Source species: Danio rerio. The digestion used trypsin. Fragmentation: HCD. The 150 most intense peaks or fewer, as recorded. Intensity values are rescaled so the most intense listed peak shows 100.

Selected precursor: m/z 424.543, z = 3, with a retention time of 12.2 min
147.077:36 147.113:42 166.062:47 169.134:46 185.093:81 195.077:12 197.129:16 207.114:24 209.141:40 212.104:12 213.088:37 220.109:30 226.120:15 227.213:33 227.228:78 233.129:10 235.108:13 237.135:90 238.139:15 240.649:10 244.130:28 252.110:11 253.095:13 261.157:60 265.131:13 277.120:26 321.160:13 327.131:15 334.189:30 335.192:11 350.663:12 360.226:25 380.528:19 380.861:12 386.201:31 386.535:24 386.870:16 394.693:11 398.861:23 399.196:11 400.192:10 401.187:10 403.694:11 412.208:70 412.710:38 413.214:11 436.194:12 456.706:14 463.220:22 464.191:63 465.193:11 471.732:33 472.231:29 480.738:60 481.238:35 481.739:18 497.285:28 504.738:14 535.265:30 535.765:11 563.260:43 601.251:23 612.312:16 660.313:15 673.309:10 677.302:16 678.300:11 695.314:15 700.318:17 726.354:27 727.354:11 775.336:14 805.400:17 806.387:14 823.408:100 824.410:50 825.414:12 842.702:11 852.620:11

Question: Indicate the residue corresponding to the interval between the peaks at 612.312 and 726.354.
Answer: Gap: 114.042 | Match: asparagine (N) | Residue mass: 114.043

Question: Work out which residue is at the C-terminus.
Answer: That is lysine (K).

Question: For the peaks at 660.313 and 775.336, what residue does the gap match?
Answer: A residue mass of 115.027, that of aspartate (D), matches the observed gap of 115.023.

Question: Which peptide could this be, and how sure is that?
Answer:
1. DPVHPNDHVNK: 0.99

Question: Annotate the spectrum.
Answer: y7 823.408 | internal VH 237.135 | a2 185.093 | y7^2 412.208 | internal HPND 464.191 | y8^2 480.738 | y2 261.157 | y7 M+1 824.410 | internal PV-CO 169.134 | b10^2 563.260 | y1 147.113 | internal VH-CO 209.141 | y7^2 M+1 412.710 | b2 213.088 | y8^2 M+1 481.238 | y8-H2O^2 471.732 | y10^3 386.201 | internal PVH 334.189 | y8-H2O^2 M+1 472.231 | y4 497.285 | y2-NH3 244.130 | y6 726.354 | y3 360.226 | y10^3 M+1 386.535 | y8^2 M+2 481.739 | y7-H2O 805.400 | y10^3 M+2 386.870 | internal PNDHVN 677.302 | y5 612.312 | internal PV 197.129 | b6 660.313 | internal VH M+1 238.139 | internal PND 327.131 | b8^2 456.706 | b7 775.336 | y7-NH3 806.387 | internal DH 253.095 | internal PN 212.104 | b2-H2O 195.077 | y7 M+2 825.414 | internal HPND M+1 465.193 | internal PNDHVN M+1 678.300 | y7^2 M+2 413.214 | y7-NH3^2 403.694 | internal PVH M+1 335.192 | y6 M+1 727.354